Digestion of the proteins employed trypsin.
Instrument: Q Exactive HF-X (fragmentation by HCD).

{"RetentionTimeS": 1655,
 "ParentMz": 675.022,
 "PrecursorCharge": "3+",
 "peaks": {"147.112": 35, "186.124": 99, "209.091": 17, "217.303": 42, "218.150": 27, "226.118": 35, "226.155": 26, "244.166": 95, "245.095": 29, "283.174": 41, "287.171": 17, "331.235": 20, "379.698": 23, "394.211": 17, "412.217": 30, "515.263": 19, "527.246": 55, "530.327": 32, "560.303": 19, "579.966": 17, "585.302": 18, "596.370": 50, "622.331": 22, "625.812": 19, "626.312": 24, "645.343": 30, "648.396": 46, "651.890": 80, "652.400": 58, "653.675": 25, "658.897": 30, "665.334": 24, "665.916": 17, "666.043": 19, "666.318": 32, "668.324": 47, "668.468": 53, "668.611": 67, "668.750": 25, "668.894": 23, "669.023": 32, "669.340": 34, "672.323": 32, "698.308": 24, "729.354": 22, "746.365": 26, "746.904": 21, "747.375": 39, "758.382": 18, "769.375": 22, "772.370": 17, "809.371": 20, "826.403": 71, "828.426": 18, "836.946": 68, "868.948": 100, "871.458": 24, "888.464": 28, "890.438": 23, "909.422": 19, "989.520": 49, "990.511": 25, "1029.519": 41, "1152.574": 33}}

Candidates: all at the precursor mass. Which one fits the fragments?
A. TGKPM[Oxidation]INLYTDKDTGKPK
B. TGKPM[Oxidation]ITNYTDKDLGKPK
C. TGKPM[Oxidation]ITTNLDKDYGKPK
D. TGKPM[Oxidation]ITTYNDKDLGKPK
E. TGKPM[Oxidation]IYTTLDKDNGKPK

(A)
The matched b and y ions number 16 for A, 7 for B, 7 for C, 7 for D and 7 for E.

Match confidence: firm, 99%
Identified fragments:
- 147.112: y1
- 226.155: y2-H2O
- 244.166: y2
- 283.174: int GKP
- 287.171: b3
- 379.698: b7²⁺
- 530.327: y5
- 585.302: int PM[Oxidation]INL
- 622.331: y16³⁺
- 625.812: b11²⁺
- 626.312: b11²⁺+i
- 669.023: p-H2O³⁺
- 669.340: p-NH3³⁺
- 746.904: y13²⁺
- 747.375: b13²⁺
- 758.382: b7
- 826.403: b15²⁺
- 836.946: y15-CH4SO²⁺
- 868.948: y15²⁺
- 871.458: b8
- 888.464: y8
- 890.438: b16²⁺
- 989.520: y9
- 1152.574: y10